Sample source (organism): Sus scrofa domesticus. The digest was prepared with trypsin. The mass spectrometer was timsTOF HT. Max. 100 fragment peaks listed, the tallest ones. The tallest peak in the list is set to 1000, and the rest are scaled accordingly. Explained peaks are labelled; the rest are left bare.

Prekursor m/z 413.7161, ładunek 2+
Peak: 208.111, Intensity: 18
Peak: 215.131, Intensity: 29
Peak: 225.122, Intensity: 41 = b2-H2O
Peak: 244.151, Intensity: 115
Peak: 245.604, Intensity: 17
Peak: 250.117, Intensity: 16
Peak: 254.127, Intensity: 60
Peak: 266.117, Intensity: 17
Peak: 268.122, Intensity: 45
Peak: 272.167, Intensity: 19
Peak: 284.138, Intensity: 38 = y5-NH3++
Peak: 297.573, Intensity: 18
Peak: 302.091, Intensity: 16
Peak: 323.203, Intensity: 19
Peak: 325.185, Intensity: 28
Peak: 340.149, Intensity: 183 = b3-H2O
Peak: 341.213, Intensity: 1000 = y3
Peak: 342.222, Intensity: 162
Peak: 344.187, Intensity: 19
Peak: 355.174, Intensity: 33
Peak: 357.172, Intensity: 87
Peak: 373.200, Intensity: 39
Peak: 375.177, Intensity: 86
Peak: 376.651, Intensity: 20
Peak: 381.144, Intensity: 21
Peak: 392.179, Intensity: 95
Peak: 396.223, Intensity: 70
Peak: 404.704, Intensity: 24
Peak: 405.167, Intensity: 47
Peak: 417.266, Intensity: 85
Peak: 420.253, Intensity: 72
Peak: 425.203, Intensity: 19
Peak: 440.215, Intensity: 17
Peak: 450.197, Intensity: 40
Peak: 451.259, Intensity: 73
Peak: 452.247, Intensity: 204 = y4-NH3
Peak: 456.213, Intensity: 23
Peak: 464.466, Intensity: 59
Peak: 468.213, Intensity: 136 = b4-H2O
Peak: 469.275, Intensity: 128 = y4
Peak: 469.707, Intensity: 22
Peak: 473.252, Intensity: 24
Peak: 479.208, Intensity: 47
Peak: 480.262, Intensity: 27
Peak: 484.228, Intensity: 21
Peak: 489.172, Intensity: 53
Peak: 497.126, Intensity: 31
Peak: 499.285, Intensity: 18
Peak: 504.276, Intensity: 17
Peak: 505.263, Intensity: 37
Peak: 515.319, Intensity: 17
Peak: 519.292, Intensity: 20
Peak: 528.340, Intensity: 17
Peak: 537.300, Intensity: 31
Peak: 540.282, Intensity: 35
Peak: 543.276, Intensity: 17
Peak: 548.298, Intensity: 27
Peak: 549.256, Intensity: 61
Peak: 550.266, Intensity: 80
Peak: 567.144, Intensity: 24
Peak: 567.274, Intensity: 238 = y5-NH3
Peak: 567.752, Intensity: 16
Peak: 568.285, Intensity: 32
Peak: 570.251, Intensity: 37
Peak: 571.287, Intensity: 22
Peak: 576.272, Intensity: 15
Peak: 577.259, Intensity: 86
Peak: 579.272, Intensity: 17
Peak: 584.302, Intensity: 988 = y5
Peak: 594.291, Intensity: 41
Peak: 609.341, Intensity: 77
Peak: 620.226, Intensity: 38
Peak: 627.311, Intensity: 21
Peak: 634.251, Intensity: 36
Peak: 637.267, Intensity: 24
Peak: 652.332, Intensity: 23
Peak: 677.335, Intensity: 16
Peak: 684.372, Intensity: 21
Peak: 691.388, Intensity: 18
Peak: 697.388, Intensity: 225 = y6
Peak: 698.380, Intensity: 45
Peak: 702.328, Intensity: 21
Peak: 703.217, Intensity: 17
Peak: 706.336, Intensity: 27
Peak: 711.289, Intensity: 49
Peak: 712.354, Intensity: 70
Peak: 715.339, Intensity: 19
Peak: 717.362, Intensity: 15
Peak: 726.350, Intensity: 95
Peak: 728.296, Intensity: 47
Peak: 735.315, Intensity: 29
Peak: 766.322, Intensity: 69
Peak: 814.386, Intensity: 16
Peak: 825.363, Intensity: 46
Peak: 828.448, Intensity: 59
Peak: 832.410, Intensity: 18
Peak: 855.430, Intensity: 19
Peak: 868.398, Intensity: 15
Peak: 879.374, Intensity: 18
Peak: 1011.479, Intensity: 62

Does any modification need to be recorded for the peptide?
No, there is none to report.

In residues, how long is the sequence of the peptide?
Its length is 7 residues.

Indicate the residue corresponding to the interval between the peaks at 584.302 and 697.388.
The residue matching the gap of 113.086 is leucine or isoleucine (L/I), residue mass 113.084.

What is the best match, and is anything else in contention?
ELDQPPK [firm, 98%]

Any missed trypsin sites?
The peptide contains none.

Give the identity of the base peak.
What appears at m/z 341.213 is y3, namely the last 3 residues (PPK), charge 1+.